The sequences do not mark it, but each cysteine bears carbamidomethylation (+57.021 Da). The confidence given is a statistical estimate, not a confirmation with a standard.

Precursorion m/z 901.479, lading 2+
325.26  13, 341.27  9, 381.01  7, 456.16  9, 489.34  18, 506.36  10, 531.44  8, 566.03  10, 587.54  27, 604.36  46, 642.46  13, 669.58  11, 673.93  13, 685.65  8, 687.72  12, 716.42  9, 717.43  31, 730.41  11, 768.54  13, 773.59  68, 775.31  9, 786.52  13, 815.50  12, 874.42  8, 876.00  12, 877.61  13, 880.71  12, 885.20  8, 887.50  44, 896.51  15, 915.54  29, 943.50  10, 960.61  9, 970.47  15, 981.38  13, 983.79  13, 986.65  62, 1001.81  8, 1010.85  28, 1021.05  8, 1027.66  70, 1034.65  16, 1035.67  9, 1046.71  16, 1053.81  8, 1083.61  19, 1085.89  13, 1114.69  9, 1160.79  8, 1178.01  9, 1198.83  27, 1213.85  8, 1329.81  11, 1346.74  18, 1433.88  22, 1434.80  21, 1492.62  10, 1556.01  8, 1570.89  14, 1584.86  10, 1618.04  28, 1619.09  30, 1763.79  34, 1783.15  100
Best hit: IAAISPQSFLGIDQEGR (confidence 99%)
Matched intensity: 33%
Protein: Phospho-2-dehydro-3-deoxyheptonate aldolase (aroF3, A0A975BA40)
Species: Desulfonema limicola
Peak assignments: 489.34 y(4), 604.36 y(5), 717.43 y(6), 887.50 y(8), 1034.65 y(9), 1346.74 y(12), 673.93 y(12)^2, 1433.88 y(13), 1618.04 y(15), 768.54 b(8), 915.54 b(9), 1198.83 b(12), 1570.89 b(15), 1329.81 y(12)-NH3, 341.27 a(4), 1035.67 y(9) 13C, 1434.80 y(13) 13C, 1619.09 y(15) 13C

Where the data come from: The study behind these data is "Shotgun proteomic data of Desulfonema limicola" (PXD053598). The sample derives from Desulfonema limicola str. Jadebusen. Sample details: strain: Jadebusen; material: cells; extract: whole-cell urea/thiourea lysate, tryptic in-solution digest (shotgun). Protein digestion was performed with trypsin. MS instrument: Bruker Daltonics amaZon series. Fragment masses are of low resolution, good to about 0.5 m/z.